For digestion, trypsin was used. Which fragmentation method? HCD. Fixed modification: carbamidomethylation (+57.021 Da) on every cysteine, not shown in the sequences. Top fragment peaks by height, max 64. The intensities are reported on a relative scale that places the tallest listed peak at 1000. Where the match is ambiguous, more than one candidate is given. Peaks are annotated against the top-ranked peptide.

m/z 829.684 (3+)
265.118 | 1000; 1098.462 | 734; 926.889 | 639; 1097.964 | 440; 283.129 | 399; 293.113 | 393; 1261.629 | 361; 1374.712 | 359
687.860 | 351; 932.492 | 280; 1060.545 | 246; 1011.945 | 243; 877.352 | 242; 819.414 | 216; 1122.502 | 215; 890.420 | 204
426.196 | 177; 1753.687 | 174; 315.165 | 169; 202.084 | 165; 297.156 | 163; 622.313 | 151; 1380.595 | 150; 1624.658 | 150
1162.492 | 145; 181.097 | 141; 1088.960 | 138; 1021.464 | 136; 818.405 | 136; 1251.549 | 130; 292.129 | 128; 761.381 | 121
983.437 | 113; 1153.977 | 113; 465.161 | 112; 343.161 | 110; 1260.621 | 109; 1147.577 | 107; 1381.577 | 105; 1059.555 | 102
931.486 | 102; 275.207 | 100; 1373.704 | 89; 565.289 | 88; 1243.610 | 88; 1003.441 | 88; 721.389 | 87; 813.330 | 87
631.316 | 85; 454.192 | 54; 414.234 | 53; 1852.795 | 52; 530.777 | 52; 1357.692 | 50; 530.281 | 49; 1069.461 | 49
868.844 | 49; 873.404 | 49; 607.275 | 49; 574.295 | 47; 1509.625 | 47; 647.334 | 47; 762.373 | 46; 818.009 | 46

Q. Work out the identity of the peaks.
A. 265.118 a2; 1098.462 y19++ isotope; 926.889 y15++; 1097.964 y19++; 293.113 b2; 1011.945 y17++; 877.352 y14++; 1122.502 y9; 890.420 y7; 1753.687 y14; 315.165 y5-H2O++; 1380.595 y11; 1624.658 y13; 1162.492 y20++; 1088.960 y19-H2O++; 1021.464 y8; 1251.549 y10; 761.381 y6; 983.437 y16++; 1153.977 y20-NH3++; 465.161 b4; 343.161 GDGI internal; 275.207 y2; 1003.441 y8-H2O; 1852.795 y15; 1069.461 y18++; 868.844 y14-NH3++; 873.404 y7-NH3; 1509.625 y12; 647.334 y5

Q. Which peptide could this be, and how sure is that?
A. YQ[+0.9840]GDGIVEDEEETMENNEEKK (prob. 0.98)

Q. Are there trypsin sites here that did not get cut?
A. Cleavage did not occur after K20; the total is 1.

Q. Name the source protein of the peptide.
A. Bcl-2-associated transcription factor 1 (BCLAF1, Q9NYF8), residues 892 to 912.